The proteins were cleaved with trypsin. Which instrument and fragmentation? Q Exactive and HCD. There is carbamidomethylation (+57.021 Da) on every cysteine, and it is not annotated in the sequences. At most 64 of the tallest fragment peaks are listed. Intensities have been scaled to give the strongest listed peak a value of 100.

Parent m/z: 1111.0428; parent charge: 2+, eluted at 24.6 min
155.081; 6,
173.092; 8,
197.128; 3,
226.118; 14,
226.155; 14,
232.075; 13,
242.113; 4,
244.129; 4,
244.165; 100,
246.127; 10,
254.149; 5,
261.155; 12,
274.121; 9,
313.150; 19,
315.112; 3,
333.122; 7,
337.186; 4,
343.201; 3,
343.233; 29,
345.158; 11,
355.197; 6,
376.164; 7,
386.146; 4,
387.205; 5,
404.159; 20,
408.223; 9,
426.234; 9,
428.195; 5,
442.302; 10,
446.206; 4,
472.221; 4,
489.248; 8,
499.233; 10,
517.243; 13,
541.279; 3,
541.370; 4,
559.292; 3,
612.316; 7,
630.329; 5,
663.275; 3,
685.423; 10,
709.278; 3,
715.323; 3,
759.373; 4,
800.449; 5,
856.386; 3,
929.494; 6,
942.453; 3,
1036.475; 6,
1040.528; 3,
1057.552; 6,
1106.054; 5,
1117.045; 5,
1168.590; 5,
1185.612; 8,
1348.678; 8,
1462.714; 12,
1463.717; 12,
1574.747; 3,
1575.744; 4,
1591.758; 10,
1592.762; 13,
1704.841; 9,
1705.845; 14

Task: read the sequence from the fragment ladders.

The precursor has m/z 1111.0428 and charge 2+, which gives a neutral mass of 2220.071 Da.

y series, C-terminal residue first, counted from water plus a proton (19.018):
y2 244.165: +225.147 = tentatively K + P, order unknown
y3 343.233: +99.068 = V
y4 442.302: +99.069 = V
y5 541.370: +99.068 = V
y7 685.423: +144.053 = tentatively G + S, order unknown
y8 800.449: +115.026 = D
y9 929.494: +129.045 = E
y10 1057.552: +128.058 = Q
y11 1185.612: +128.060 = Q
y12 1348.678: +163.066 = Y
y13 1462.714: +114.036 = N
y14 1591.758: +129.044 = E
y15 1704.841: +113.083 = L/I
From the last y ion to the intact peptide (MH+): 516.24 = a stretch that the mass alone does not identify

b ladder, read from the N-terminal end, beginning with a proton (1.007):
b2 173.092: +172.085 = tentatively A + T, order unknown
b3 244.129: +71.037 = A
b4 404.159: +160.030 = C(+57.02)
b5 517.243: +113.084 = L/I
b6 630.329: +113.086 = L/I
b7 759.373: +129.044 = E
b9 1036.475: +277.102 = tentatively N + Y, order unknown

These steps get as far as [172.085]ACLLENYQQED[144.053]VVV[225.147], leaving the gaps open. Read L as L or I.

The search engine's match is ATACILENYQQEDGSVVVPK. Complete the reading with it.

- AT: calculated 172.085, observed 172.085
- GS: calculated 144.053, observed 144.053
- PK: calculated 225.148, observed 225.147
Total: 2220.073 Da calculated, 2220.071 Da from the precursor.

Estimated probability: 0.99
Assigned peaks: b2-18 = 155.081, b2 = 173.092, int(VP) = 197.128, b3-18 = 226.118, y2-18 = 226.155, int(AC) = 232.075, b3 = 244.129, y2 = 244.165, int(CI-28) = 246.127, int(CI) = 274.121, int(TAC-18) = 315.112, int(TAC) = 333.122, y3 = 343.233, int(ACI) = 345.158, a4 = 376.164, b4-18 = 386.146, int(CIL) = 387.205, b4 = 404.159, y4 = 442.302, int(TACI) = 446.206, a5 = 489.248, b5-18 = 499.233, b5 = 517.243, y5 = 541.370, b6-18 = 612.316, b6 = 630.329, y7 = 685.423, b7 = 759.373, y8 = 800.449, b8-17 = 856.386, y9 = 929.494, b9 = 1036.475, y10-17 = 1040.528, y10 = 1057.552, y11-17 = 1168.590, y11 = 1185.612, y12 = 1348.678, y13 = 1462.714, y13 isotope = 1463.717, y14 = 1591.758, y14 isotope = 1592.762, y15 = 1704.841, y15 isotope = 1705.845